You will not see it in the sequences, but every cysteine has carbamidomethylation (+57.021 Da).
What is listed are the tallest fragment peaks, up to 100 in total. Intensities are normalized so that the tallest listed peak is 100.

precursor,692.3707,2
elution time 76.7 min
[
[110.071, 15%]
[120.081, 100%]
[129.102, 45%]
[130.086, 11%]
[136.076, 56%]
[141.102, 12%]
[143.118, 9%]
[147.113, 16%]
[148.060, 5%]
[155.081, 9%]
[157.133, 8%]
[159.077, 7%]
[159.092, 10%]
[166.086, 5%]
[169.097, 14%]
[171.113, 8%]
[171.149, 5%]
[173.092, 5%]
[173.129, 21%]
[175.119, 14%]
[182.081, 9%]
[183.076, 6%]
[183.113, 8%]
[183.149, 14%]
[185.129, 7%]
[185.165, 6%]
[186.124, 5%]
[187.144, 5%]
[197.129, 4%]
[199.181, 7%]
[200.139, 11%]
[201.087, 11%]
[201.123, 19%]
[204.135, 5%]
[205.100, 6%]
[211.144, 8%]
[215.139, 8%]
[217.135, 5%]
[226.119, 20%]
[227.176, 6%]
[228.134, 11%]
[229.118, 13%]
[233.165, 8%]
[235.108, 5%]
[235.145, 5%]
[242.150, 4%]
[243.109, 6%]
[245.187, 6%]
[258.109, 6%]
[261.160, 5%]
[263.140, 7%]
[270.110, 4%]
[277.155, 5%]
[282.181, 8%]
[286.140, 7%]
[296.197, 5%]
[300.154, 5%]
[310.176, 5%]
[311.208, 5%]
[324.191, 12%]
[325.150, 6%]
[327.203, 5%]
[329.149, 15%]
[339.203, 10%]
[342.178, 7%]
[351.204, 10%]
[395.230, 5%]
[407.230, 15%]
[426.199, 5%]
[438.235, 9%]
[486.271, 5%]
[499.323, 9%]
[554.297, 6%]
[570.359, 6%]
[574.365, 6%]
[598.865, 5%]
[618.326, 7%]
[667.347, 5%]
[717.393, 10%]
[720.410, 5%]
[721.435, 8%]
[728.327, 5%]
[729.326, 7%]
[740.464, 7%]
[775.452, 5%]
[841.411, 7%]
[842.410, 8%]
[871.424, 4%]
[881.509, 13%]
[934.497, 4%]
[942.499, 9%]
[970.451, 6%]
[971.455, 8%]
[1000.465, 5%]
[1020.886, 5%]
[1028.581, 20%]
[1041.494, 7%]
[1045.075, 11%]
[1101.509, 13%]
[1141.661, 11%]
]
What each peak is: y(1) at 182.081 | y(2) at 329.149 | y(6) at 667.347 | b(2) at 243.109 | b(3) at 342.178 | b(5) at 618.326 | b(6) at 717.393 | b(9) at 942.499 | b(3)-NH3 at 325.150 | b(4)-NH3 at 438.235 | internal-PGA at 226.119 | internal-GAL at 242.150 | internal-NVL at 327.203 | internal-PGAL at 339.203 | internal-PGALF at 486.271 | Imm-F at 120.081 | Imm-Y at 136.076
Assignment: QNVLYVPGALFY [toss-up, 50%]; or NQVLYVPGALFY [long shot, 5%]; or another sequence or form [toss-up, 45%]
These differ by one swap of neighbours.

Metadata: Protein digestion was performed with trypsin. Mass spectrometer Orbitrap Exploris 480, fragmentation HCD.